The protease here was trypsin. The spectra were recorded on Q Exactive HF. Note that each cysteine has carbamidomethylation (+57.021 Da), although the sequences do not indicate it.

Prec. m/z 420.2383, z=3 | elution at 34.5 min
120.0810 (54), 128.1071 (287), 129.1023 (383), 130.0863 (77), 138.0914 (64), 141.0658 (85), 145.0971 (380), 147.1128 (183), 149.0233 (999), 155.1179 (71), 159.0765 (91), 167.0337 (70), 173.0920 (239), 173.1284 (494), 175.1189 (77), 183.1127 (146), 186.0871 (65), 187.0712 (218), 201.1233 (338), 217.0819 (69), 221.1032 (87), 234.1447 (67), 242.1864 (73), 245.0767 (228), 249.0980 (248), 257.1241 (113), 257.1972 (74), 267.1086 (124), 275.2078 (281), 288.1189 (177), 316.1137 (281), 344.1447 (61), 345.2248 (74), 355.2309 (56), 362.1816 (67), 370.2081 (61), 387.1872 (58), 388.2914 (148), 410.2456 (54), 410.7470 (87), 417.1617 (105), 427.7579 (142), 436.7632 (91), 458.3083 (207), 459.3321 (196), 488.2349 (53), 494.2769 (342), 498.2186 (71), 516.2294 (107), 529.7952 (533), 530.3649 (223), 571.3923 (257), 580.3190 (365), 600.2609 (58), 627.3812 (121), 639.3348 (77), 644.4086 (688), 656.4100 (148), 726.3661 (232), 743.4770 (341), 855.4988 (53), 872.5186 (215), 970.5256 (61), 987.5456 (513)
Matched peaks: y1 (147.1128), y2 (275.2078), y3 (388.2914), y4 (459.3321), y5 (530.3649), y6 (644.4086), y7 (743.4770), y8 (872.5186), y8^2+ (436.7632), y9 (987.5456), y9^2+ (494.2769), y10^2+ (529.7952), y11^2+ (580.3190), b2 (201.1233), b4 (387.1872), b5 (516.2294), y1-H2O (129.1023), y1-NH3 (130.0863), y2-H2O (257.1972), y6-NH3 (627.3812), y8-NH3 (855.4988), y8-H2O^2+ (427.7579), y9-NH3 (970.5256), b2-H2O (183.1127), b5-H2O (498.2186), a2 (173.1284), a5 (488.2349), TA-CO internal (145.0971), AD-CO internal (159.0765), TA internal (173.0920), NA internal (186.0871), AD internal (187.0712), DE-CO internal (217.0819), IK internal (242.1864), DE internal (245.0767), NAA internal (257.1241), TAD internal (288.1189), ADE internal (316.1137), DEV internal (344.1447), NAAI internal (370.2081), TADE internal (417.1617)
Peptide: VTADEVNAAIKK - 0.99
PTMs: none
Molecular formula: C54H95N15O19
Precursor error: +0.2 ppm
Matched intensity: 70%
Bonds covered: 11 of 11
Source protein: Glyceraldehyde-3-phosphate dehydrogenase (gap, A0A241RMA5)
Protein positions: 258-269
Neutral mass: 1257.693 Da